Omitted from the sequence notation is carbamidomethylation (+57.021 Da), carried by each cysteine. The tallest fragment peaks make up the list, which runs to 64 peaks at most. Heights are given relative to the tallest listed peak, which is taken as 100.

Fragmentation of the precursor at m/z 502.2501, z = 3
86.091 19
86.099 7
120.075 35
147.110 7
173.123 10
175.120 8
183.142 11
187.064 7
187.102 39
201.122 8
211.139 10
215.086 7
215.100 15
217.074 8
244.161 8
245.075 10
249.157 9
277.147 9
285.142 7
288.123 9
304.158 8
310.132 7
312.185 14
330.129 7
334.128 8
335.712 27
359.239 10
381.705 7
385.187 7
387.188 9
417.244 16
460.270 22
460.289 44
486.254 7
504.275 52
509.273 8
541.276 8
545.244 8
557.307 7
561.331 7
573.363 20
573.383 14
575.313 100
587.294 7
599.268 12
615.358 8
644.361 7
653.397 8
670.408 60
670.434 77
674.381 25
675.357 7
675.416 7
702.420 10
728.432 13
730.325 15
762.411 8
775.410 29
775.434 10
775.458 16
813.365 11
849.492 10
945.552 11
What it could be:
* DVDETGITVASLER: 0.99
Modified residues: none | Elemental formula: C62H105N17O26 | Monoisotopic mass: 1503.7417 Da | Cleavages seen: 9 of 13 | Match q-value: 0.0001 | Protein: Zinc finger CCCH domain-containing protein 15 (ZC3H15, Q8WU90) | Organism: Homo sapiens
Ion assignments:
86.091 19 n/a
86.099 7 Imm-L/I
120.075 35 n/a
147.110 7 n/a
173.123 10 n/a
175.120 8 y1
183.142 11 n/a
187.064 7 n/a
187.102 39 n/a
201.122 8 n/a
211.139 10 n/a
215.086 7 n/a
215.100 15 b2
217.074 8 n/a
244.161 8 n/a
245.075 10 n/a
249.157 9 n/a
277.147 9 n/a
285.142 7 n/a
288.123 9 n/a
304.158 8 y2
310.132 7 n/a
312.185 14 n/a
330.129 7 b3
334.128 8 n/a
335.712 27 n/a
359.239 10 n/a
381.705 7 n/a
385.187 7 n/a
387.188 9 n/a
417.244 16 y3
460.270 22 n/a
460.289 44 n/a
486.254 7 n/a
504.275 52 y4
509.273 8 n/a
541.276 8 n/a
545.244 8 n/a
557.307 7 y5-H2O
561.331 7 n/a
573.363 20 n/a
573.383 14 n/a
575.313 100 y5
587.294 7 n/a
599.268 12 n/a
615.358 8 n/a
644.361 7 n/a
653.397 8 n/a
670.408 60 n/a
670.434 77 n/a
674.381 25 y6
675.357 7 n/a
675.416 7 n/a
702.420 10 n/a
728.432 13 n/a
730.325 15 b7
762.411 8 n/a
775.410 29 n/a
775.434 10 y7
775.458 16 n/a
813.365 11 b8-H2O
849.492 10 n/a
945.552 11 n/a

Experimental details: Species: Homo sapiens. Recorded for this sample: strain: induced pluripotent stem cell line 606A1, passage 46; material: cell lysate. The protease used was trypsin. Tandem mass spectra were obtained on TripleTOF 5600.